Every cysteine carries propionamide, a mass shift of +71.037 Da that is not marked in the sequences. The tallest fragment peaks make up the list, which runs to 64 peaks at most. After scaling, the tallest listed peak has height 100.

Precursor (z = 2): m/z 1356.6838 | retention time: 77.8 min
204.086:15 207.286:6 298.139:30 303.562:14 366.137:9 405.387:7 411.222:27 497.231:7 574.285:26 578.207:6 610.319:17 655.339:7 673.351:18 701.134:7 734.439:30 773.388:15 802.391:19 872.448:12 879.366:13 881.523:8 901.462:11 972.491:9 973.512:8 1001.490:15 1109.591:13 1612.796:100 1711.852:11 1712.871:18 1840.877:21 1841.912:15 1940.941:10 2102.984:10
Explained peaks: y6 734.439, y7 881.523, y10 1109.591, y14 1612.796, y15 1711.852, y16 1840.877, b5 497.231, b6 610.319, b7 773.388, b8 872.448, b9 1001.490, int PAE 298.139, int PAEL 411.222, int PAELY 574.285, int PAELYV 673.351
First choice: AQPAELYVEVPENYGGNFPLYLTK
Confidence: 0.90
Formula: C127H186N28O38 | Error: +1.8 ppm | Explained intensity: 66% | Cleavages seen: 9 of 23 | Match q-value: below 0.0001 | Protein match: Cadherin-16 (CDH16, Q5E9G7) | Protein positions: 20-43 | Protein's organism: Bos taurus | Measured neutral mass: 2711.353 Da | Residues whose order the peaks leave open: A1-E5, P11-Y14, G15-N17, P19-K24

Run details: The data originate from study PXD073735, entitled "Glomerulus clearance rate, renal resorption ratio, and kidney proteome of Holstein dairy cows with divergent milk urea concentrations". Sampled organism(s): Bos taurus. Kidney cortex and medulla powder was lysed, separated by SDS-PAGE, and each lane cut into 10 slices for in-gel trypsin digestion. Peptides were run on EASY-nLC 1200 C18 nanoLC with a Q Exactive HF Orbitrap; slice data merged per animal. Recorded for this sample: strain: German Holstein; material: kidney cortex and medulla; medium: total mixed ration, 15% crude protein. The proteins had been digested by trypsin. The mass spectrometer used for acquisition was Q Exactive HF.